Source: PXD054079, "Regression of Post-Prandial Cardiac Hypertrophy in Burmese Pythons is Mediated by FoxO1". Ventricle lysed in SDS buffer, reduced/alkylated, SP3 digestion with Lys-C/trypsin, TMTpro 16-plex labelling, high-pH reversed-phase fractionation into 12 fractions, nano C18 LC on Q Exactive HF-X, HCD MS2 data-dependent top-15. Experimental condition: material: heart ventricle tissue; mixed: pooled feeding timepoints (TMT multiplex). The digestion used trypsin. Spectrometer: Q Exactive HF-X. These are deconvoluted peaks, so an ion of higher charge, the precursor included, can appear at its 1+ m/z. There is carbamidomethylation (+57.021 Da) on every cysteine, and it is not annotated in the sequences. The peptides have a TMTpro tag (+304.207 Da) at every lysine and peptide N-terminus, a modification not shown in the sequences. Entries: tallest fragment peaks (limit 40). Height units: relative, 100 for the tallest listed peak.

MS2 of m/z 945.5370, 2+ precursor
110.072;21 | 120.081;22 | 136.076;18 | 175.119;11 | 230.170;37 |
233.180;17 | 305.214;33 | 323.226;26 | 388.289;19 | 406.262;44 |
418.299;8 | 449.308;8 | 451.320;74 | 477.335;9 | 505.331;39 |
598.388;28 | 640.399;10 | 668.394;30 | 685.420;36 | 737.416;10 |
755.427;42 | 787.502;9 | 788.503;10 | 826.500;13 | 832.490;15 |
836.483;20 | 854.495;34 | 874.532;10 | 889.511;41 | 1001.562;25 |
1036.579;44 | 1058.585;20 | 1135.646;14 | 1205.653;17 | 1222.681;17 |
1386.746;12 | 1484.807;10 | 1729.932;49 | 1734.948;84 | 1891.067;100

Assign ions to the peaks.
451.320 y1, 598.388 y2, 685.420 y3, 832.490 y4, 889.511 y5, 1036.579 y6, 1135.646 y7, 1222.681 y8, 1484.807 y10, 406.262 b1, 505.331 b2, 668.394 b3, 755.427 b4, 854.495 b5, 1001.562 b6, 1058.585 b7, 1205.653 b8, 737.416 b4-H2O, 836.483 b5-H2O, 477.335 a2, 640.399 a3, 826.500 a5, 120.081 F immonium, 136.076 Y immonium, 305.214 intact tag

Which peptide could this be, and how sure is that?
  TVYSVFGFSFK | 99%

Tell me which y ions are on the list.
y1, y2, y3, y4, y5, y6, y7, y8 and y10.

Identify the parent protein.
threonine--tRNA ligase (TARS, A0A9F2R9Y3), residues 382 to 392.